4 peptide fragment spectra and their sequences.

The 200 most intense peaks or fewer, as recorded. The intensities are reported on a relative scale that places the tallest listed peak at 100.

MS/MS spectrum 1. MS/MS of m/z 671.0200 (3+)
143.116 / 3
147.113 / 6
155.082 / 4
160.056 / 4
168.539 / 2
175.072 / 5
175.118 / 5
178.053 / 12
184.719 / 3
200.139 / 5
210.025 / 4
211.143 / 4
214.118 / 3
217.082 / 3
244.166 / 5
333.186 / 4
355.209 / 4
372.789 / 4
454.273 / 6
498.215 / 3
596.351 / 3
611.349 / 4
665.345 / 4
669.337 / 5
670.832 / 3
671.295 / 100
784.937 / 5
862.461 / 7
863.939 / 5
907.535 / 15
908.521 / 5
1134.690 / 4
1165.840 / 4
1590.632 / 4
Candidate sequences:
- SSGGPGAGLC(cam)LFPLDKVHAK (prob. 90%)
Measured neutral mass: 2010.038 Da; Order taken from the database: G3-G6, A7-F12, P13-K16, H18-A19
Fragment matches:
| m/z | ion |
|---|---|
| 147.113 | y1 +K |
| 355.209 | y3 +HA |
| 454.273 | y4 +V |
| 907.535 | y8 |
| 784.937 | y14++ |
| 175.072 | b2 +SS |
| 200.139 | y2-H2O |
| 665.345 | precursor-NH3+++ |

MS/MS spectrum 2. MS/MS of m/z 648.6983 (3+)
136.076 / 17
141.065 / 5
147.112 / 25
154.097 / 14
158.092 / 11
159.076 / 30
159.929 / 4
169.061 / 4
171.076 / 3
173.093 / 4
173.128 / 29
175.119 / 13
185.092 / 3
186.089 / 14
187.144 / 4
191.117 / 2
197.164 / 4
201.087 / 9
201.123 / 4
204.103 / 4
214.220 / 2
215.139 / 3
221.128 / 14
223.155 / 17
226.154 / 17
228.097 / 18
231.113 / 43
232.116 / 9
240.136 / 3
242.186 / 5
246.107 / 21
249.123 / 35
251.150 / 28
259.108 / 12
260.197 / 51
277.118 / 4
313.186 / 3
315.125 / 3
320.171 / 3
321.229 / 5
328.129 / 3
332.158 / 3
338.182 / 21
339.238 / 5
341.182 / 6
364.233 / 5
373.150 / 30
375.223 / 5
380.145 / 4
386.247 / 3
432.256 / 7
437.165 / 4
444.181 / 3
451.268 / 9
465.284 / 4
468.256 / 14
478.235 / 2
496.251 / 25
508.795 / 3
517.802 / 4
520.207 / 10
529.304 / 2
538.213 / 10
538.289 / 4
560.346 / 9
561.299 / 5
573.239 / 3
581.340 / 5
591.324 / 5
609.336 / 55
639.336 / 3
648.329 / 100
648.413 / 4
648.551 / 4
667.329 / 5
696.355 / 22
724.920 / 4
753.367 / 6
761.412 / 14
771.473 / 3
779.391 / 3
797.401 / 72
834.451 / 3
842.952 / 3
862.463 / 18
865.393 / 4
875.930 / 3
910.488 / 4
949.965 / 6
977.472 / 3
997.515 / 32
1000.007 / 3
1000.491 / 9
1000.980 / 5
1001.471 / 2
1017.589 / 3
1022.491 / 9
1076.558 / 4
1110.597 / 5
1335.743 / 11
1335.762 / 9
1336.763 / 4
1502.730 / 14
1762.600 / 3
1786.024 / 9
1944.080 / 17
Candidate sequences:
- SASLHLPKLSITGTYDLK (prob. 99%)
Measured neutral mass: 1943.073 Da; Order taken from the database: S1-A2, L4-H5, P7-K8
Fragment matches:
| m/z | ion |
|---|---|
| 147.112 | y1 +K |
| 260.197 | y2 +L |
| 375.223 | y3 +D |
| 538.289 | y4 +Y |
| 639.336 | y5 +T |
| 320.171 | y5++ |
| 696.355 | y6 +G |
| 797.401 | y7 +T |
| 910.488 | y8 +I |
| 997.515 | y9 +S |
| 1110.597 | y10 +L |
| 1335.743 | y12 +PK |
| 724.920 | y13++ +L |
| 1786.024 | y16 +SLH |
| 159.076 | b2 +SA |
| 246.107 | b3 +S |
| 496.251 | b5 +LH |
| 609.336 | b6 +L |
| 517.802 | b10++ |
| 842.952 | b16++ |
| 242.186 | y2-H2O |
| 779.391 | y7-H2O |
| 141.065 | b2-H2O |
| 228.097 | b3-H2O |
| 341.182 | b4-H2O |
| 478.235 | b5-H2O |
| 591.324 | b6-H2O |
| 465.284 | b9-H2O++ |
| 508.795 | b10-H2O++ |
| 468.256 | a5 |
| 581.340 | a6 |
| 1944.080 | precursor |
| 173.128 | internal SL-CO |
| 187.144 | internal IT-CO |
| 201.123 | internal SL |
| 215.139 | internal IT |
| 223.155 | internal LH-CO |
| 226.154 | internal PK |
| 251.150 | internal LH |
| 338.182 | internal SLH |
| 339.238 | internal LPK |
| 364.233 | internal LHL |
| 380.145 | internal TYD |
| 437.165 | internal GTYD |
| 451.268 | internal SLHL |
| 136.076 | Y immonium |

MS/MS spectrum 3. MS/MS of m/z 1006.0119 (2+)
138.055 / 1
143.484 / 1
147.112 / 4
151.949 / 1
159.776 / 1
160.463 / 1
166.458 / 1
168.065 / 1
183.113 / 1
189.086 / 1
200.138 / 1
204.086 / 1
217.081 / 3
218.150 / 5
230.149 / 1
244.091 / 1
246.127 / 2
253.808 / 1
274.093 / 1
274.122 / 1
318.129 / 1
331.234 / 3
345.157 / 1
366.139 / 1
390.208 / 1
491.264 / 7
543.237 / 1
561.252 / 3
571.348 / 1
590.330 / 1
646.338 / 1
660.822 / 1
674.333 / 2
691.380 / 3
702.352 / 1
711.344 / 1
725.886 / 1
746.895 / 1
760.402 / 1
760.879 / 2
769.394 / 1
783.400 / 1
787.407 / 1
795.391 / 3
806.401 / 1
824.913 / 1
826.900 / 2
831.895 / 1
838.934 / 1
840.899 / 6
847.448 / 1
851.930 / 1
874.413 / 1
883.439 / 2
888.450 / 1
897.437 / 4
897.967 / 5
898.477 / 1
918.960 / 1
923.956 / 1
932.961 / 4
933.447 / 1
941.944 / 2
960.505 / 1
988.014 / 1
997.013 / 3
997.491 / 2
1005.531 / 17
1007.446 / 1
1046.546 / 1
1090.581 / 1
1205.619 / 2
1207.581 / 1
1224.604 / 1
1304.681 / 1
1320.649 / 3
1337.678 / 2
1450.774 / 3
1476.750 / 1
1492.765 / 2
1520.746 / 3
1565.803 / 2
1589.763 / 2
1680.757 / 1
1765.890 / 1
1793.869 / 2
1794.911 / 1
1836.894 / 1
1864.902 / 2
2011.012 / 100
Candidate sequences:
- SETKDLLFRDDTVC(cam)LAK (prob. 99%)
Measured neutral mass: 2010.009 Da; Order taken from the database: S1-E2, F8-R9
Fragment matches:
| m/z | ion |
|---|---|
| 147.112 | y1 +K |
| 218.150 | y2 +A |
| 331.234 | y3 +L |
| 491.264 | y4 +C(cam) |
| 590.330 | y5 +V |
| 691.380 | y6 +T |
| 806.401 | y7 +D |
| 1224.604 | y10 +FRD |
| 1337.678 | y11 +L |
| 1450.774 | y12 +L |
| 725.886 | y12++ |
| 1565.803 | y13 +D |
| 783.400 | y13++ |
| 847.448 | y14++ +K |
| 1794.911 | y15 +T |
| 897.967 | y15++ |
| 217.081 | b2 +SE |
| 318.129 | b3 +T |
| 561.252 | b5 +KD |
| 674.333 | b6 +L |
| 787.407 | b7 +L |
| 1090.581 | b9 +FR |
| 1205.619 | b10 +D |
| 1320.649 | b11 +D |
| 660.822 | b11++ |
| 711.344 | b12++ +T |
| 1520.746 | b13 +V |
| 760.879 | b13++ |
| 840.899 | b14++ +C(cam) |
| 1793.869 | b15 +L |
| 897.437 | b15++ |
| 1864.902 | b16 +A |
| 932.961 | b16++ |
| 200.138 | y2-H2O |
| 1207.581 | y10-NH3 |
| 838.934 | y14-NH3++ |
| 543.237 | b5-H2O |
| 702.352 | b12-H2O++ |
| 831.895 | b14-H2O++ |
| 888.450 | b15-H2O++ |
| 923.956 | b16-H2O++ |
| 189.086 | a2 |
| 646.338 | a6 |
| 1492.765 | a13 |
| 997.013 | precursor-H2O++ |
| 997.491 | precursor-NH3++ |
| 2011.012 | precursor |
| 345.157 | internal C(cam)LA |

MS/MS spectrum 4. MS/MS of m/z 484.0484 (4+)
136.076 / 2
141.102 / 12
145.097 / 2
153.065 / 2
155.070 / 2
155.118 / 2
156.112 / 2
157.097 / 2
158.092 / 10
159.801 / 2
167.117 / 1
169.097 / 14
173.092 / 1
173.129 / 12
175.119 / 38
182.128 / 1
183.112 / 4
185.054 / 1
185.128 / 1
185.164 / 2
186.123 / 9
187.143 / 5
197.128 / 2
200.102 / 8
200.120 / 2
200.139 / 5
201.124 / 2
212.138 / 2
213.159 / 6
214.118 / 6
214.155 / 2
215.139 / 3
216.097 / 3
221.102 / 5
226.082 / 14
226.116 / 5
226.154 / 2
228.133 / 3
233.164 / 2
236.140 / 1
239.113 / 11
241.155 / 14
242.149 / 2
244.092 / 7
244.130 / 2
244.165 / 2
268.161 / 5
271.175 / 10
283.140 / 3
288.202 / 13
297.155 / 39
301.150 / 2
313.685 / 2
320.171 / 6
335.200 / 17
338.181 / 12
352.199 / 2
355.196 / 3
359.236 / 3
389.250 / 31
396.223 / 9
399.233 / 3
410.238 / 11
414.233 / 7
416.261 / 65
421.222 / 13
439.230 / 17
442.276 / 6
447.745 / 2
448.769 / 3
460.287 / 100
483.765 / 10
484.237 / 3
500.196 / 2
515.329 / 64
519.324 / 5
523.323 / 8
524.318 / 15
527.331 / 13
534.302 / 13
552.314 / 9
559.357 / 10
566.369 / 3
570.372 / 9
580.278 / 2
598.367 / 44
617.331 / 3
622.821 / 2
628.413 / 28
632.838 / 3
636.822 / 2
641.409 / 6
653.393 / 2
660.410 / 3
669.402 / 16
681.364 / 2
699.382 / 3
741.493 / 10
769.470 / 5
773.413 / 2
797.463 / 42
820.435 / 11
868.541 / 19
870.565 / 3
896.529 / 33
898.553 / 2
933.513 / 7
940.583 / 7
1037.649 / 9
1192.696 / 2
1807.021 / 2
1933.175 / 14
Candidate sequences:
- RLTVGAAQVPAQLLVGALR (prob. 99%)
Measured neutral mass: 1932.164 Da; Order taken from the database: R1-T3, V4-G5, A11-Q12
Fragment matches:
| m/z | ion |
|---|---|
| 175.119 | y1 +R |
| 288.202 | y2 +L |
| 359.236 | y3 +A |
| 416.261 | y4 +G |
| 515.329 | y5 +V |
| 628.413 | y6 +L |
| 741.493 | y7 +L |
| 940.583 | y9 +AQ |
| 1037.649 | y10 +P |
| 519.324 | y10++ |
| 186.123 | b3++ +RLT |
| 527.331 | b5 +VG |
| 598.367 | b6 +A |
| 669.402 | b7 +A |
| 335.200 | b7++ |
| 797.463 | b8 +Q |
| 399.233 | b8++ |
| 896.529 | b9 +V |
| 448.769 | b9++ |
| 1192.696 | b12 +PAQ |
| 653.393 | b13++ +L |
| 158.092 | y1-NH3 |
| 271.175 | y2-NH3 |
| 200.120 | y4-NH3++ |
| 570.372 | a6 |
| 641.409 | a7 |
| 769.470 | a8 |
| 1933.175 | precursor |
| 141.102 | internal PA-CO |
| 157.097 | internal VG |
| 169.097 | internal PA |
| 173.129 | internal TV-CO |
| 183.112 | internal TV-H2O |
| 185.128 | internal AL |
| 185.164 | internal LV-CO |
| 187.143 | internal LT-CO |
| 197.128 | internal VP |
| 200.102 | internal AQ |
| 200.139 | internal QV-CO |
| 201.124 | internal TV |
| 213.159 | internal LV |
| 214.155 | internal QL-CO |
| 215.139 | internal LT |
| 228.133 | internal QV |
| 242.149 | internal QL |
| 297.155 | internal PAQ |
| 396.223 | internal AQVP |
| 410.238 | internal PAQL |
| 523.323 | internal PAQLL |

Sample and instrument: The sample was sourced from Homo sapiens. Proteins were cut into peptides with trypsin. Instrument: Q Exactive. The software merged each recognised isotope cluster into one peak at charge 1.